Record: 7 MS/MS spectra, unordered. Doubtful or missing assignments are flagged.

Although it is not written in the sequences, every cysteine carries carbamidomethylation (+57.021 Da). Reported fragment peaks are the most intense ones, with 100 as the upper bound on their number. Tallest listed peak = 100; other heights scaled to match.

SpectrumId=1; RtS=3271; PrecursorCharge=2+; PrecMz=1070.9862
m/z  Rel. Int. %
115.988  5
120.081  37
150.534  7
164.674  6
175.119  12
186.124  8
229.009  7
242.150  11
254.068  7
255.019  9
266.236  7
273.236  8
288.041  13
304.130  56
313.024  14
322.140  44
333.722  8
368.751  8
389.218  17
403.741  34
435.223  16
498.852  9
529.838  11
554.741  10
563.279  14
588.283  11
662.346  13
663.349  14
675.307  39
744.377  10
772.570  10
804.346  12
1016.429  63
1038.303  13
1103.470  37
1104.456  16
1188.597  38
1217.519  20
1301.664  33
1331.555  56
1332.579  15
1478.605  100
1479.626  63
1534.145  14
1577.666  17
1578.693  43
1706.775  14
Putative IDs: {"SSFLQVFNNSPDESSYYR selected as M+1": "90%"}
Fragment assignments: 1478.605 -> y12; 1016.429 -> y8; 304.130 -> b3-H2O; 1331.555 -> y11; 322.140 -> b3; 675.307 -> y5; 1103.470 -> y9; 120.081 -> imm F; 1217.519 -> y10; 389.218 -> FLQ internal; 1577.666 -> y13; 435.223 -> b4; 563.279 -> b5; 663.349 -> b6 13C; 662.346 -> b6; 175.119 -> y1; 804.346 -> y6; 242.150 -> LQ internal; 588.283 -> y4

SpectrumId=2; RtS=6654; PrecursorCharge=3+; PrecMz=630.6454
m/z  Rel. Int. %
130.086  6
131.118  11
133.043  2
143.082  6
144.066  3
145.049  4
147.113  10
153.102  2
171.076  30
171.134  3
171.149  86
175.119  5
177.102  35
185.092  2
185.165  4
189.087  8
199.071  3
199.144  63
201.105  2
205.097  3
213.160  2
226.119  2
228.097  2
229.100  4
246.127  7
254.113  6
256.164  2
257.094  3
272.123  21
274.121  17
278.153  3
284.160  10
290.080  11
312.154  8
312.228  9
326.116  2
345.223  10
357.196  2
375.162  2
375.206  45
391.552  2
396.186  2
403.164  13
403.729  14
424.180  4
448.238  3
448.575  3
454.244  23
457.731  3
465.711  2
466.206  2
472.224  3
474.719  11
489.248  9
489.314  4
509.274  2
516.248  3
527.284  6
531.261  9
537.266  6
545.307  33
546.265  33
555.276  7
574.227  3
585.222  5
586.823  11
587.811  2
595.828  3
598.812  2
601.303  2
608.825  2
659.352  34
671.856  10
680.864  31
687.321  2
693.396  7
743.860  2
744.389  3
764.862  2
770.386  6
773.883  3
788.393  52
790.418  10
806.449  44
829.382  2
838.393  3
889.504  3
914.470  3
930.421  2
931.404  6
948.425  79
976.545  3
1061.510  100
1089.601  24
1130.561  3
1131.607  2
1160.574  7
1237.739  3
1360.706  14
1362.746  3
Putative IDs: {"ENETRVVLCELGNPMK selected as M+1": "65%", "EN[+0.9840]ETRVVLCELGNPMK": "25%"}
A deamidated peptide is hard to tell from a heavier isotope of the unmodified one.
Fragment assignments (top candidate): 1061.510 -> y9; 948.425 -> y8; 788.393 -> y7; 375.206 -> y3; 659.352 -> y6; 546.265 -> y5; 403.164 -> LCE internal; 474.719 -> y8^2; 147.113 -> y1; 489.248 -> y4; 531.261 -> y9^2; 312.228 -> VVL internal; 1160.574 -> y10; 130.086 -> y1-NH3; 931.404 -> y8-NH3; 770.386 -> y7-H2O; 278.153 -> y2; 516.248 -> LCEL internal; 472.224 -> y4-NH3; 465.711 -> y8-H2O^2; 466.206 -> y8-NH3^2; 930.421 -> y8-H2O; 133.043 -> imm C(cam); 357.196 -> y3-H2O

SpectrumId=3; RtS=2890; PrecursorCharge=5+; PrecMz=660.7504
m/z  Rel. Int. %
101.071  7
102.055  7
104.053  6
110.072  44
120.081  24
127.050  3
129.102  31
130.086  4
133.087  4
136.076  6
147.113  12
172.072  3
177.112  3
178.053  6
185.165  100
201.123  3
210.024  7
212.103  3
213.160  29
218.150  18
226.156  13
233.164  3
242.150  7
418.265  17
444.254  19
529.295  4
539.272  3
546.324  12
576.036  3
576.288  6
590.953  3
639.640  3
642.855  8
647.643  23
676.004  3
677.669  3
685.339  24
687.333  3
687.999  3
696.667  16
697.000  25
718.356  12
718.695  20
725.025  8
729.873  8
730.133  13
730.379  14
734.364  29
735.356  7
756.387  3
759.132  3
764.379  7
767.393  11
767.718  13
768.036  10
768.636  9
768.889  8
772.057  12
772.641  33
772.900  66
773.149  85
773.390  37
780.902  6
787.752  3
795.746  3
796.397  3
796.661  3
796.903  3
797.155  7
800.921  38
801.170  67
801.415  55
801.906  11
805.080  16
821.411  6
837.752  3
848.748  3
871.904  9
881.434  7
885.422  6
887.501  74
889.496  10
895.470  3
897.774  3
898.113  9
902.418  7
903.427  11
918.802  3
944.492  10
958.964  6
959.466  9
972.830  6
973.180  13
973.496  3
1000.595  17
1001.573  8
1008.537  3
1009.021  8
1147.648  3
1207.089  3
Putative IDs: {"VLGNPKSDEMNVKVLDFEHFLPMLQTVAK": "99%"}
Fragment assignments: 185.165 -> a2; 887.501 -> y8; 110.072 -> imm H; 129.102 -> y1-H2O; 213.160 -> b2; 120.081 -> imm F; 718.695 -> b19^3 13C; 444.254 -> y8^2; 218.150 -> y2; 1000.595 -> y9; 418.265 -> y4; 805.080 -> b21^3; 718.356 -> b19^3; 546.324 -> y5; 147.113 -> y1; 767.393 -> b20^3; 944.492 -> y16^2; 898.113 -> y23^3 13C; 642.855 -> y11^2; 102.055 -> imm E; 101.071 -> imm Q; 972.830 -> y25^3; 780.902 -> y13^2; 104.053 -> imm M; 130.086 -> y1-NH3; 529.295 -> y5-NH3; 1147.648 -> y10; 1008.537 -> y17^2; 897.774 -> y23^3; 918.802 -> b24^3; 201.123 -> y2-NH3; 756.387 -> b14^2

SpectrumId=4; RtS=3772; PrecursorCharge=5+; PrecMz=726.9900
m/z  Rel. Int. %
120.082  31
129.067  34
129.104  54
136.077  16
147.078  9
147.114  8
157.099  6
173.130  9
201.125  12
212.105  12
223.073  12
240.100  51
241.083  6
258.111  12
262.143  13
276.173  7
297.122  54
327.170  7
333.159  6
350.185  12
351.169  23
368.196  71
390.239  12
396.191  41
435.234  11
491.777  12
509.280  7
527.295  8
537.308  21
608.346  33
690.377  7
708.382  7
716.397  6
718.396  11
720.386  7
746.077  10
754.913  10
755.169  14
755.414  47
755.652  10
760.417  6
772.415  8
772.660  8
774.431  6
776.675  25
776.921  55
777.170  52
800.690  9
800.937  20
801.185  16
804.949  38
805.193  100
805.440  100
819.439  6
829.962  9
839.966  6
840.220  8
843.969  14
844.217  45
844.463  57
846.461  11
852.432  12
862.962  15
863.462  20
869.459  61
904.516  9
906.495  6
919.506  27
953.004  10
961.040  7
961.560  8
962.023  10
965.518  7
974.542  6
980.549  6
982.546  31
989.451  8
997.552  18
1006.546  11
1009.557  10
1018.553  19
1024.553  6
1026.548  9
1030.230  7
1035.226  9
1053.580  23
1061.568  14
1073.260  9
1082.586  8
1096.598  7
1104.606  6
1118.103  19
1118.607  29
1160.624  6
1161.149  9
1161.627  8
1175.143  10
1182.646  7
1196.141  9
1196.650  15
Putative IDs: {"EQGVLSFWRGNLAN[+0.9840]VIRYFPTQALNFAFKDK": "40%", "EQGVLSFWRGN[+0.9840]LANVIRYFPTQALNFAFKDK": "35%", "EQGVLSFWRGNLANVIRYFPTQALNFAFKDK selected as M+1": "10%"}
Fragment assignments (top candidate): 869.459 -> y7; 129.104 -> y1-H2O; 297.122 -> b3-H2O; 240.100 -> b2-H2O; 755.414 -> y6; 396.191 -> b4-H2O; 608.346 -> y5; 982.546 -> y8; 120.082 -> imm F; 1053.580 -> y9; 537.308 -> y4; 136.077 -> imm Y; 262.143 -> y2; 258.111 -> b2; 852.432 -> y7-NH3; 491.777 -> y8^2; 390.239 -> y3; 435.234 -> y7^2; 1006.546 -> y25^3; 754.913 -> y13-H2O^2; 527.295 -> y9^2; 147.114 -> y1; 965.518 -> y8-NH3; 327.170 -> PTQ internal; 690.377 -> y12^2; 509.280 -> b5-H2O; 241.083 -> b2-NH3; 333.159 -> NFA internal

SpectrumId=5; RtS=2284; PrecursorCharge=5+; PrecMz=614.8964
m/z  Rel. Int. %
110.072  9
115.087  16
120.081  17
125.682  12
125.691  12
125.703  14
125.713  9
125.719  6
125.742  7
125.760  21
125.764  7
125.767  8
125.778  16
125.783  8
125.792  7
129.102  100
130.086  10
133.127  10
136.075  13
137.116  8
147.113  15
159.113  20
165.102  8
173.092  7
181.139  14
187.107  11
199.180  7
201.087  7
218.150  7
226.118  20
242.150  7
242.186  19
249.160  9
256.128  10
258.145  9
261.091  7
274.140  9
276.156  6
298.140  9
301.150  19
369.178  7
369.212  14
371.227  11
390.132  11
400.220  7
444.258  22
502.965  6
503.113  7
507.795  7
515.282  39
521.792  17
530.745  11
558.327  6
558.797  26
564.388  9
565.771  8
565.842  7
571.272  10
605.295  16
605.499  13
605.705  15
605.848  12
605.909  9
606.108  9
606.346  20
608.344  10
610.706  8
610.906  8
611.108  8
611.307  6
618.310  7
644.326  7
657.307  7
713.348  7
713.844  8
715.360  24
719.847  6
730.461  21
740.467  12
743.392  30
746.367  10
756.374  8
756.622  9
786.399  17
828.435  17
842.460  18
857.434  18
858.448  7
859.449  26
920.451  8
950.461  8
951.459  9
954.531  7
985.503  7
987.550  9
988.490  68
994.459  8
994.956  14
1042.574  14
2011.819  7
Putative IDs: {"DKKAEGAATEEEGTPKESEPQAAAEPAEAK selected as M+1": "90%"}
Fragment assignments: 129.102 -> y1-H2O; 515.282 -> y5; 715.360 -> y7; 226.118 -> b2-H2O; 857.434 -> y9; 786.399 -> y8; 147.113 -> y1; 994.956 -> b19^2 13C; 130.086 -> y1-NH3; 258.145 -> y5^2; 994.459 -> b19^2; 565.771 -> b11^2; 644.326 -> y6; 218.150 -> y2; 400.220 -> y4-H2O; 985.503 -> y10

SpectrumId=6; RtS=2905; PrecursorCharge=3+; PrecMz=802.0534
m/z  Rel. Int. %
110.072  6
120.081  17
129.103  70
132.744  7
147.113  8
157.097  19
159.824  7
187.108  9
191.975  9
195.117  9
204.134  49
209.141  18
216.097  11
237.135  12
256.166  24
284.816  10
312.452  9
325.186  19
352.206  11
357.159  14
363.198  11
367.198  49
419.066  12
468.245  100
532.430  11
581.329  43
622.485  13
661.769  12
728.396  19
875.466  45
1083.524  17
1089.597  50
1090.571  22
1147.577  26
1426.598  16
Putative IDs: {"GVVSMANNGPNTNGSQFFITYGK selected as M+1": "90%"}
Fragment assignments: 468.245 -> y4; 129.103 -> a2; 204.134 -> y2; 367.198 -> y3; 875.466 -> y7; 581.329 -> y5; 1147.577 -> y10; 256.166 -> b3; 157.097 -> b2; 728.396 -> y6; 325.186 -> b4-H2O; 120.081 -> imm F; 216.097 -> NT internal; 187.108 -> y2-NH3; 147.113 -> y1

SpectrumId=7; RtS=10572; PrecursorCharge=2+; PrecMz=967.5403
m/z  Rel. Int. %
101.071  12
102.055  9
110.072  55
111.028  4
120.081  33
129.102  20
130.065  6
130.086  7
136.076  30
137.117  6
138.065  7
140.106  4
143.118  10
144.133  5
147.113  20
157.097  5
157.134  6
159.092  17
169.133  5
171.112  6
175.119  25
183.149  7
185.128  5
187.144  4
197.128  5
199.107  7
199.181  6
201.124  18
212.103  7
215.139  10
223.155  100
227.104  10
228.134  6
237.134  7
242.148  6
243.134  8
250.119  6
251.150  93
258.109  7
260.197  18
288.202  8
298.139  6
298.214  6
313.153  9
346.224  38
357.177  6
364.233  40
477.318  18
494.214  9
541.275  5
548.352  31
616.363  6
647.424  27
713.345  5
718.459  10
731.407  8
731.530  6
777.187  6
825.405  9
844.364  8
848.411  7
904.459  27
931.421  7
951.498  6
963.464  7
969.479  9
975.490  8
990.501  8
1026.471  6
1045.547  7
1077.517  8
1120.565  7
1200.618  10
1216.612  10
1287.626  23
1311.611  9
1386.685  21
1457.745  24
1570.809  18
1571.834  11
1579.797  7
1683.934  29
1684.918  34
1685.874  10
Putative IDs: {"HILLAVANDEELNQ[+0.9840]LLK": "55%", "HILLAVANDEELN[+0.9840]QLLK": "40%"}
Same sequence; the site is what is uncertain.
Fragment assignments (top candidate): 223.155 -> a2; 251.150 -> b2; 110.072 -> imm H; 364.233 -> b3; 346.224 -> b3-H2O; 548.352 -> b5; 1683.934 -> y15; 647.424 -> b6; 1457.745 -> y13; 1287.626 -> y11; 147.113 -> y1; 129.102 -> y1-H2O; 477.318 -> b4; 260.197 -> y2; 1570.809 -> y14; 143.118 -> AV-CO internal; 215.139 -> EL-CO internal; 1216.612 -> y10; 718.459 -> b7; 102.055 -> imm E; 243.134 -> EL internal; 130.086 -> y1-NH3; 357.177 -> ELN internal; 171.112 -> AV internal; 242.148 -> AVA internal; 616.363 -> y5; 157.134 -> LA-CO internal; 228.134 -> LN internal; 298.214 -> LLA internal; 185.128 -> LA internal

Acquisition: Source organism: Homo sapiens. Protease used: trypsin. Fragmentation | HCD.